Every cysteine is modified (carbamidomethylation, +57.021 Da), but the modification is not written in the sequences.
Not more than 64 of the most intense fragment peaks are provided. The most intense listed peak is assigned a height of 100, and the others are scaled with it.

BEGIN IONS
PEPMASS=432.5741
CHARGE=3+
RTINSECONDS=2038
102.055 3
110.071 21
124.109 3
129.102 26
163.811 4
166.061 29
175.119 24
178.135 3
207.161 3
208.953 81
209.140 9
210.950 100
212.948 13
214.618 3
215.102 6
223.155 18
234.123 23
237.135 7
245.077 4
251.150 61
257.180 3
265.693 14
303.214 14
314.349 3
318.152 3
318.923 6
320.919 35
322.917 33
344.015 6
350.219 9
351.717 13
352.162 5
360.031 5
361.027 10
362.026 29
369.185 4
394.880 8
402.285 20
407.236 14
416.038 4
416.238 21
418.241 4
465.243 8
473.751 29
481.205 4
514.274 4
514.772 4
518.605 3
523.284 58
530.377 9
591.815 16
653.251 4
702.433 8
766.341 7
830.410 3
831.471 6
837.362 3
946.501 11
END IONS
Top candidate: LHVDEGDKVKR [99%]
PTMs: none
Theoretical neutral mass: 1294.6993 Da
Order not fixed by the main ion series: G6-D7
Annotation: 102.055 -> Imm-E; 110.071 -> Imm-H; 175.119 -> y1; 209.140 -> internal HV-CO; 215.102 -> internal VD; 223.155 -> a2; 237.135 -> internal HV; 245.077 -> internal DE; 251.150 -> b2; 257.180 -> y4-NH3^2; 265.693 -> y4^2; 303.214 -> y2; 350.219 -> b3; 351.717 -> y6^2; 352.162 -> internal HVD; 394.880 -> y10^3; 402.285 -> y3; 407.236 -> y7-H2O^2; 416.238 -> y7^2; 465.243 -> b4; 473.751 -> y8^2; 481.205 -> internal HVDE; 514.772 -> y9-NH3^2; 523.284 -> y9^2; 530.377 -> y4; 591.815 -> y10^2; 702.433 -> y6; 766.341 -> b7; 831.471 -> y7; 946.501 -> y8

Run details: Enzyme used for proteolysis: trypsin. Mass spectrometer Orbitrap Exploris 480, fragmentation HCD.